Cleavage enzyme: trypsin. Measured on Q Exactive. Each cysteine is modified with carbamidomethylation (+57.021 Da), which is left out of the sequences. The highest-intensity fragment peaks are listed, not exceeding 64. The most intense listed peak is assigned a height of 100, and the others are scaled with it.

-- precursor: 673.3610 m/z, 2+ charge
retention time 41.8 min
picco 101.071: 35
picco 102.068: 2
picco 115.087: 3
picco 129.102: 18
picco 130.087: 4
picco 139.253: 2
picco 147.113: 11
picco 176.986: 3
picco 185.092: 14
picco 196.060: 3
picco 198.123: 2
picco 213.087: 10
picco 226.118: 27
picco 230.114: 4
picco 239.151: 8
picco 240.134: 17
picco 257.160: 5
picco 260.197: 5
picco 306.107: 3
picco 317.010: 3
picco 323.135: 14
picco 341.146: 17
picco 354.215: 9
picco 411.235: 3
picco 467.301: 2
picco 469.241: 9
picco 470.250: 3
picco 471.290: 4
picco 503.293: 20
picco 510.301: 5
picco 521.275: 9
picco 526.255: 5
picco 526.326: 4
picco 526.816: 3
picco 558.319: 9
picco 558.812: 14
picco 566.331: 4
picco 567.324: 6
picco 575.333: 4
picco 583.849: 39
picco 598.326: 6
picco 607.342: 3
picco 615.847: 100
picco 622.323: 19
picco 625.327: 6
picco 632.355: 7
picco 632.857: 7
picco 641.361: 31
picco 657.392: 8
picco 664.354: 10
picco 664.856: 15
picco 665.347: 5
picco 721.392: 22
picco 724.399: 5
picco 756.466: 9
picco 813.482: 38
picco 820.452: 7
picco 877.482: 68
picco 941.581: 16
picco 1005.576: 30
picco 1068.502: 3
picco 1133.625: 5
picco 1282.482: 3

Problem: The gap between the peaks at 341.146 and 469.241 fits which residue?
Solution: Peak-to-peak difference 128.095; matches lysine (K), residue mass 128.095.

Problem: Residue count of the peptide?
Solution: It has 13 residues.

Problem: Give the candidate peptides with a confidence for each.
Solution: DPQKGVVTGGM[+15.9949]IK (99%)

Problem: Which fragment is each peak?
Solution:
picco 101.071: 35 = immonium Q
picco 102.068: 2 = ?
picco 115.087: 3 = ?
picco 129.102: 18 = y1-H2O
picco 130.087: 4 = y1-NH3
picco 139.253: 2 = ?
picco 147.113: 11 = y1
picco 176.986: 3 = ?
picco 185.092: 14 = a2
picco 196.060: 3 = ?
picco 198.123: 2 = internal PQ-CO
picco 213.087: 10 = b2
picco 226.118: 27 = internal PQ
picco 230.114: 4 = ?
picco 239.151: 8 = ?
picco 240.134: 17 = ?
picco 257.160: 5 = internal QK
picco 260.197: 5 = y2
picco 306.107: 3 = ?
picco 317.010: 3 = ?
picco 323.135: 14 = b3-H2O
picco 341.146: 17 = b3
picco 354.215: 9 = internal PQK
picco 411.235: 3 = internal PQKG
picco 467.301: 2 = ?
picco 469.241: 9 = b4
picco 470.250: 3 = b10++
picco 471.290: 4 = y10-CH4SO++
picco 503.293: 20 = y10++
picco 510.301: 5 = internal PQKGV
picco 521.275: 9 = y5
picco 526.255: 5 = ?
picco 526.326: 4 = ?
picco 526.816: 3 = ?
picco 558.319: 9 = y11-H2O++
picco 558.812: 14 = y11-NH3++
picco 566.331: 4 = ?
picco 567.324: 6 = y11++
picco 575.333: 4 = ?
picco 583.849: 39 = y12-CH4SO++
picco 598.326: 6 = ?
picco 607.342: 3 = ?
picco 615.847: 100 = y12++
picco 622.323: 19 = y6
picco 625.327: 6 = b6
picco 632.355: 7 = ?
picco 632.857: 7 = ?
picco 641.361: 31 = precursor-CH4SO++
picco 657.392: 8 = y7-CH4SO
picco 664.354: 10 = precursor-H2O++
picco 664.856: 15 = precursor-H2O++ iso1
picco 665.347: 5 = ?
picco 721.392: 22 = y7
picco 724.399: 5 = b7
picco 756.466: 9 = y8-CH4SO
picco 813.482: 38 = y9-CH4SO
picco 820.452: 7 = y8
picco 877.482: 68 = y9
picco 941.581: 16 = y10-CH4SO
picco 1005.576: 30 = y10
picco 1068.502: 3 = ?
picco 1133.625: 5 = y11
picco 1282.482: 3 = ?

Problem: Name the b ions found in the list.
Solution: b2, b3, b4, b6, b7 and b10.

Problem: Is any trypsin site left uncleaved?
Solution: 1, C-terminal to K4.